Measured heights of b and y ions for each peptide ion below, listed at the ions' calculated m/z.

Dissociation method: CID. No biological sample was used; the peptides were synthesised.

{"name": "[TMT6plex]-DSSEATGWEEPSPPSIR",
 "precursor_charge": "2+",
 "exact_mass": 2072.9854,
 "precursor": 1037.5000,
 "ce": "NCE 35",
 "mz_array": [1899.881,1729.803,1642.771,1555.739,1505.659,1426.696,1418.627,1355.659,1321.575,1254.611,1197.590,1192.532,1063.489,1011.511,882.468,877.410,865.405,820.389,753.425,719.341,656.373,648.304,569.341,519.261,472.288,432.229,375.235,345.197],
 "intensity_array": [0.04,0.14,0.05,0.05,0.14,0.23,0.02,0.19,0.63,0.23,0.10,0.40,0.18,0.17,0.34,0.16,0.03,0.17,1.00,0.20,0.03,0.30,0.20,0.08,0.03,0.04,0.01,0.09],
 "ann": ["b16+","y16+","y15+","y14+","b12+","y13+","b11+","y12+","b10+","y11+","y10+","b9+","b8+","y9+","y8+","b7+","y16++","b6+","y7+","b5+","y6+","b4+","y5+","b3+","y4+","b2+","y3+","b1+"]}

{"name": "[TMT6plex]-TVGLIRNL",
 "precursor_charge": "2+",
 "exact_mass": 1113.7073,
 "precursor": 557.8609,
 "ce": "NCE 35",
 "mz_array": [784.504,713.476,685.436,600.392,515.330,492.314,487.308,435.292,430.286,402.246,331.218],
 "intensity_array": [0.36,0.50,0.36,0.59,0.09,0.45,0.18,1.00,0.14,0.09,0.18],
 "ann": ["y7+","b5+","y6+","b4+","y4+","b7++","b3+","b6++","b2+","y3+","b1+"]}

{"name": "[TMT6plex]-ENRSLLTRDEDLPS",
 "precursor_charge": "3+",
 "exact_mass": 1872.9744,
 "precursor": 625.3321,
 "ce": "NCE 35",
 "mz_array": [836.447,829.473,779.905,758.392,722.391,701.370,657.870,600.357,579.804,523.262,522.306,473.256,471.782,415.240,359.213,316.187,315.182,203.103],
 "intensity_array": [0.42,0.12,1.00,0.35,0.08,0.08,0.35,0.19,0.08,0.04,0.04,0.12,0.04,0.12,0.15,0.04,0.08,0.12],
 "ann": ["b12++","b5+","b11++","y13++","b10++","y12++","b9++","b8++","y10++","y9++","b7++","b2+","b6++","b5++","b1+","y3+","b3++","y2+"]}

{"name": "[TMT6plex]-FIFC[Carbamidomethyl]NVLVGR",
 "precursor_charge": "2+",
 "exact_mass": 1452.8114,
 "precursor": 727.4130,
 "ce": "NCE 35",
 "mz_array": [1279.707,1222.686,1123.617,1077.587,1010.533,964.503,911.465,817.435,797.422,657.404,637.391,543.361,539.297,490.323,482.755,444.293,409.221,377.239,331.209,329.206,232.140],
 "intensity_array": [0.13,0.23,0.40,0.94,0.52,1.00,0.51,0.34,0.15,0.23,0.46,0.13,0.03,0.55,0.07,0.11,0.02,0.64,0.07,0.03,0.05],
 "ann": ["b9+","b8+","b7+","y9+","b6+","y8+","b5+","y7+","b4+","y6+","b3+","y5+","y9++","b2+","y8++","y4+","y7++","b1+","y3+","y6++","y2+"]}

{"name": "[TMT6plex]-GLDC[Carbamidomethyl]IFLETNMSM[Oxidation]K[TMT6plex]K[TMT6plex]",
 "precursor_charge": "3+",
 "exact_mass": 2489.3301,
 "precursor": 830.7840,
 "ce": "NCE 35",
 "mz_array": [1523.744,1442.775,1392.703,1313.732,1278.660,1212.684,1177.612,1102.580,1098.642,1058.038,1048.570,1046.038,988.525,967.601,935.486,908.509,880.569,851.967,788.417,778.433,733.534,721.891,675.333,657.370,606.846,549.824,515.303,484.304,440.788,400.276,376.276,367.270,287.192],
 "intensity_array": [0.05,0.05,0.09,0.05,0.05,0.05,0.35,0.05,0.07,0.19,0.28,0.16,0.91,0.16,0.44,0.09,0.07,0.07,0.65,0.19,0.14,0.12,0.23,0.30,0.07,0.09,1.00,0.05,0.02,0.12,0.30,0.05,0.07],
 "ann": ["b11+","y8+","b10+","y7+","b9+","y6+","b8+","y14++","y5+","b14++","b7+","y13++","y12++","y4+","b6+","y11++","y3+","y10++","b5+","y9++","y2+","y8++","b4+","y7++","y6++","y5++","b3+","y4++","y3++","b2+","y1+","y2++","b1+"]}